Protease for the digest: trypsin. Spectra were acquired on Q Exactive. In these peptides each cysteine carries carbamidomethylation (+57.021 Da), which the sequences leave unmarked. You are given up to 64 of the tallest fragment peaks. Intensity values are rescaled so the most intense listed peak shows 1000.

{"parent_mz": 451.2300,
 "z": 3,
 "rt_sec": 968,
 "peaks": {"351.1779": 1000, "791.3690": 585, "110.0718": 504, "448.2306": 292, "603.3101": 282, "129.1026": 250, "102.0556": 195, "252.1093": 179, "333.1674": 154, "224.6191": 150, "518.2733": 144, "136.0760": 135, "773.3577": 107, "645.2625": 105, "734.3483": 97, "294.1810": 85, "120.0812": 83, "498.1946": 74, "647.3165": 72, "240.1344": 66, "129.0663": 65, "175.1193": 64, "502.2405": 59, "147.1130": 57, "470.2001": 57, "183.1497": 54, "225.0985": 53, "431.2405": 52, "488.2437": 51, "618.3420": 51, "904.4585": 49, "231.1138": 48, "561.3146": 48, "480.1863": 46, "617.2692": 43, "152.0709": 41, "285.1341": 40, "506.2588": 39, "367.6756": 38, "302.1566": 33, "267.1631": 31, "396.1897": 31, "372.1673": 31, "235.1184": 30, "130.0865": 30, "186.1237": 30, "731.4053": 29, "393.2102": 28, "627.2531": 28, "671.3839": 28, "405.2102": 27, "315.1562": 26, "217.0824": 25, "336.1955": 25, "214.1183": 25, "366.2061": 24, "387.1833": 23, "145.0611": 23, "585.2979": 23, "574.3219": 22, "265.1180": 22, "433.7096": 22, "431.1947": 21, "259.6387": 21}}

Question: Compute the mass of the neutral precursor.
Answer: 1350.668 Da; that is (m/z − 1.00728) times 3.

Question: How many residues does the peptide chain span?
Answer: The peptide is 12 residues long.

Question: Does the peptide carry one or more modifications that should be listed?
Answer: Modifications to report: none.

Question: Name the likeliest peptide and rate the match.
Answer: HNVPIGSESHFK
Posterior probability: 99%

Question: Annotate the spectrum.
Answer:
imm(E): 102.0556
imm(H): 110.0718
imm(F): 120.0812
y1-H2O: 129.1026
y1-NH3: 130.0865
GS internal: 145.0611
y1: 147.1130
NV-CO internal: 186.1237
NV internal: 214.1183
SE internal: 217.0824
b4^2: 224.6191
SH internal: 225.0985
b2: 252.1093
y4^2: 259.6387
HF internal: 285.1341
y2: 294.1810
y5-H2O^2: 315.1562
b3-H2O: 333.1674
b3: 351.1779
y6^2: 367.6756
SHF internal: 372.1673
y7-H2O^2: 387.1833
y7^2: 396.1897
y3: 431.2405
b4: 448.2306
y4: 518.2733
b5: 561.3146
b6: 618.3420
y5: 647.3165
y6: 734.3483
y7-H2O: 773.3577
y7: 791.3690
y8: 904.4585